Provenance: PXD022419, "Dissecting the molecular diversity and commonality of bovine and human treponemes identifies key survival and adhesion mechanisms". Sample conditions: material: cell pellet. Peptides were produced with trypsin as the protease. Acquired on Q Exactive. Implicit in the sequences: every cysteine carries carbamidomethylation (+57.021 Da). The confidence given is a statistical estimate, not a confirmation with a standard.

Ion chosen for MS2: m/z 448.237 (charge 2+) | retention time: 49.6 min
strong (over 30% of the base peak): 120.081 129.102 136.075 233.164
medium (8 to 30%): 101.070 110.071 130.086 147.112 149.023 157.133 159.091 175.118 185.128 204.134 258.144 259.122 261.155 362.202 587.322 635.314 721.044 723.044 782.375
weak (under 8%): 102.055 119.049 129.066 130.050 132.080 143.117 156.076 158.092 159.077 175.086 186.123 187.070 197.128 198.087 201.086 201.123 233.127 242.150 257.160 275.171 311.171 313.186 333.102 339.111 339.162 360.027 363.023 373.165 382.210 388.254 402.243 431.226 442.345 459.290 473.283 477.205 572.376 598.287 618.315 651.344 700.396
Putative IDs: {"LFWSTGGK": "99%"}
Modified residues: none
Theoretical neutral mass: 894.4600 Da
Intensity explained: 51%
Bond coverage: 6 of 7
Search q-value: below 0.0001
Protein: OmpA-like domain-containing protein (HMPREF9195_00885, A0AA87NSX2)
Stretches of unproven order: W3-S4
Assigned peaks:
ion	m/z
y1	147.112
y2	204.134
y4	362.202
y7	782.375
b2	261.155
b5	635.314
y1-H2O	129.102
y1-NH3	130.086
y2-H2O	186.123
y5-H2O	431.226
a2	233.164
int(TG)	159.077
imm F	120.081
imm W	159.091